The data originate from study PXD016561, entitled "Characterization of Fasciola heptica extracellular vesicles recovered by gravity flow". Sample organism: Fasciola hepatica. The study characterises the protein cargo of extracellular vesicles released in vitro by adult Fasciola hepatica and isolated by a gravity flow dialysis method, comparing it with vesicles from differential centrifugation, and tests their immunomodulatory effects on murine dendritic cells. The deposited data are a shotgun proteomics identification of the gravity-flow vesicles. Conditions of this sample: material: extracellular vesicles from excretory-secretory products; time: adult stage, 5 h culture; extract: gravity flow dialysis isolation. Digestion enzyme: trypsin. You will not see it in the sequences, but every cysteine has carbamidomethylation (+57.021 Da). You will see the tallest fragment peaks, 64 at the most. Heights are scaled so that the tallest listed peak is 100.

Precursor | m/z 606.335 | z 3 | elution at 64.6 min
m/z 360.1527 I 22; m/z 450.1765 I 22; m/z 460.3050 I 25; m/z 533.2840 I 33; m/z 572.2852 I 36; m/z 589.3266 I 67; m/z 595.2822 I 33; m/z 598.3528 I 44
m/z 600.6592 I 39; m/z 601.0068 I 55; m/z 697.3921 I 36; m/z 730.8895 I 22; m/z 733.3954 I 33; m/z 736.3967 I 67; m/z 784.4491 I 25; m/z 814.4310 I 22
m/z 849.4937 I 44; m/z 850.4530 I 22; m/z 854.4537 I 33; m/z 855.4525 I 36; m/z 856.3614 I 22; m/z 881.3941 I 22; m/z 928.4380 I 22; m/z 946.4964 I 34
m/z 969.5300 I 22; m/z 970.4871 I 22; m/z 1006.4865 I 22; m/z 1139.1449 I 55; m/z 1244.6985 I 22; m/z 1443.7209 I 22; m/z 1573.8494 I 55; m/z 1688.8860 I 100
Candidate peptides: {"KDLLQANANIFKEQGK": 0.90}
Mods: none | Formula: C80H133N23O25 | Backbone bonds with an ion: 8 of 15 | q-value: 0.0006 | Protein match: Malate dehydrogenase (D915_004345, A0A2H1CF15) | Location: 98-113 | Taxon: Fasciola hepatica | Observed mass: 1815.983 Da
Peak annotations:
m/z 1688.8860: y15
m/z 589.3266: y5
m/z 736.3967: y6
m/z 1573.8494: y14
m/z 598.3528: b5
m/z 849.4937: y7
m/z 600.6592: prec-NH3^3+
m/z 855.4525: b8 iso1
m/z 946.4964: y8-NH3
m/z 854.4537: b8
m/z 730.8895: y13^2+